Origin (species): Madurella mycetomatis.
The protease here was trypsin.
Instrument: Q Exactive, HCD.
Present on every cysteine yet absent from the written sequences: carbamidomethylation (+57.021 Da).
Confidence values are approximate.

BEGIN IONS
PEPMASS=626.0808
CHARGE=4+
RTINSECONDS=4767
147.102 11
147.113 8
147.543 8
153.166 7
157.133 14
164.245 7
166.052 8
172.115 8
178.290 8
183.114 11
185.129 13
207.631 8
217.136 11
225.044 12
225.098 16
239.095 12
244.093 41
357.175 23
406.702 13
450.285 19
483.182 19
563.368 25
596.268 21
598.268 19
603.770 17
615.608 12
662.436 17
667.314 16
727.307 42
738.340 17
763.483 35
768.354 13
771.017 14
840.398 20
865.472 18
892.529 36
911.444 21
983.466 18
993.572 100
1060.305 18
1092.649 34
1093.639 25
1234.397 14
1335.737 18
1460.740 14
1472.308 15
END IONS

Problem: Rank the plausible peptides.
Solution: MISHEELAAALDQVTETVIFRK, 99%

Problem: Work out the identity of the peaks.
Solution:
| m/z | ion |
|---|---|
| 147.11 | y1 |
| 157.13 | int LA-CO |
| 185.13 | int LA |
| 217.14 | a2 |
| 225.10 | int SH |
| 244.09 | int DQ |
| 450.29 | y3 |
| 483.18 | int SHEE |
| 563.37 | y4 |
| 598.27 | b5 |
| 662.44 | y5 |
| 727.31 | b6 |
| 763.48 | y6 |
| 840.40 | b7 |
| 892.53 | y7 |
| 911.44 | b8 |
| 993.57 | y8 |
| 1092.65 | y9 |
| 1335.74 | y11 |

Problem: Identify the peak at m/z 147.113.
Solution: Peak m/z 147.113 -> y1: the last residue (K), charge 1+.

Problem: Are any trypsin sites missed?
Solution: No cut occurred after R21, so the count is 1.

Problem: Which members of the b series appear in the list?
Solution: b5, b6, b7 and b8.

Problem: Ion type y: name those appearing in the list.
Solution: y1, y3, y4, y5, y6, y7, y8, y9 and y11.